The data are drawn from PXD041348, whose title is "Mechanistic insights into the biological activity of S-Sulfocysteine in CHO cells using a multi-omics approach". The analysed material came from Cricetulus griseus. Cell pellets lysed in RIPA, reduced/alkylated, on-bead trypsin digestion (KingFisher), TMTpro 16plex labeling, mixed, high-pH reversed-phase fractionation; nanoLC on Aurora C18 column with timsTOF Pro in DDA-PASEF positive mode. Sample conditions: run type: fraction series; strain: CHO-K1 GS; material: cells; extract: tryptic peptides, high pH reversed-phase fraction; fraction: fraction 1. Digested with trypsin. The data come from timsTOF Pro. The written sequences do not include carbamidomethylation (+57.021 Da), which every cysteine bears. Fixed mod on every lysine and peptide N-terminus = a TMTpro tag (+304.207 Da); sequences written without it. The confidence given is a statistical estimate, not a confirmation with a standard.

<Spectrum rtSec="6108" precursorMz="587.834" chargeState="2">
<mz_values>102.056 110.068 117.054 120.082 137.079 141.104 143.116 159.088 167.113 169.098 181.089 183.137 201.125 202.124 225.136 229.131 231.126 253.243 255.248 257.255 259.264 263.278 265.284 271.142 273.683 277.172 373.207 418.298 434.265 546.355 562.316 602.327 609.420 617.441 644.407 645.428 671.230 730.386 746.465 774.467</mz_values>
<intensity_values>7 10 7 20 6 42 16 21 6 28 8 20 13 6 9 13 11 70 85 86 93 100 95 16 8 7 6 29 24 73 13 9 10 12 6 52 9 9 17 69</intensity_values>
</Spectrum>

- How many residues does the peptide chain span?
  Residue count: 8.

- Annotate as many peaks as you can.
  b(1) (418.298), b(2) (546.355), b(3) (645.428), b(4) (774.467), a(3) (617.441), Imm-E (102.056)

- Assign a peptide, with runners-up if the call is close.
    LQVEPAVD: good

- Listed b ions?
  b1, b2, b3 and b4.